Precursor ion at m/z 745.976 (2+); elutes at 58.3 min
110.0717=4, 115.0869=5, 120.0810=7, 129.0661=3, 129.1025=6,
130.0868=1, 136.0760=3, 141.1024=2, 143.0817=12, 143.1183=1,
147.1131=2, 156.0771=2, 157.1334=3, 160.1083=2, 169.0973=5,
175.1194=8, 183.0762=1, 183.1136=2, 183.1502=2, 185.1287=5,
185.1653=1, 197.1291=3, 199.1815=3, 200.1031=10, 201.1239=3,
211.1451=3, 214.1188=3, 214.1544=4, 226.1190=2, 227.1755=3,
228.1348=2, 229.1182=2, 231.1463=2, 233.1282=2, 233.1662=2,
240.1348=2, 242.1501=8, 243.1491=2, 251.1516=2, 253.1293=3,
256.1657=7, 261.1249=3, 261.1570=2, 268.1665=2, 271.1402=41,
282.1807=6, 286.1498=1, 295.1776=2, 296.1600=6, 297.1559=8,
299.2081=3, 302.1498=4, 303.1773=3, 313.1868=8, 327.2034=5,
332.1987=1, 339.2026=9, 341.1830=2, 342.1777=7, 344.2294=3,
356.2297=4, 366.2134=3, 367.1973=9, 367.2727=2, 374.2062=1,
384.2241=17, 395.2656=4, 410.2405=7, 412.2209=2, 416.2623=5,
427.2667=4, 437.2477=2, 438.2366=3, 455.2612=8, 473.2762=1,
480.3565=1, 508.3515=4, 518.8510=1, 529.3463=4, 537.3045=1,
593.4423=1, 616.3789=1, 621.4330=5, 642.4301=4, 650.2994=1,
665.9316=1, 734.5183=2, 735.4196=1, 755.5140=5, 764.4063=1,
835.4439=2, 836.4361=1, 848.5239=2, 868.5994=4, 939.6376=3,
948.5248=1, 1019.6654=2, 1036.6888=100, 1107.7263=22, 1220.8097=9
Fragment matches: [(175.1194, "y1+"), (303.1773, "y2+"), (416.2623, "y3+"), (529.3463, "y4+"), (642.4301, "y5+"), (755.5140, "y6+"), (868.5994, "y7+"), (939.6376, "y8+"), (1036.6888, "y9+"), (518.8510, "y9++"), (1107.7263, "y10+"), (1220.8097, "y11+"), (143.0817, "b2+"), (271.1402, "b3+"), (384.2241, "b4+"), (455.2612, "b5+"), (286.1498, "y2-NH3+"), (1019.6654, "y9-NH3+"), (253.1293, "b3-H2O+"), (366.2134, "b4-H2O+"), (367.1973, "b4-NH3+"), (437.2477, "b5-H2O+"), (438.2366, "b5-NH3+"), (115.0869, "a2+"), (356.2297, "a4+"), (427.2667, "a5+"), (141.1024, "int. AP-CO"), (157.1334, "int. LA-CO"), (169.0973, "int. AP"), (185.1287, "int. LA"), (199.1815, "int. LL-CO"), (200.1031, "int. AQ"), (214.1544, "int. QL-CO"), (227.1755, "int. LL"), (240.1348, "int. APA"), (242.1501, "int. QL"), (282.1807, "int. LAP"), (313.1868, "int. AQL"), (395.2656, "int. PALL"), (410.2405, "int. QLAP"), (508.3515, "int. PALLL"), (621.4330, "int. PALLLL")]
First choice: AAQLAPALLLLLQR (99%)
Elemental formula: C69H123N19O17 | Share of listed intensity explained: 70% | Bonds covered: 12 of 13 | Measured neutral mass: 1489.937 Da | Residues the ladder does not order: none

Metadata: The proteins had been digested by trypsin. Instrument | Q Exactive.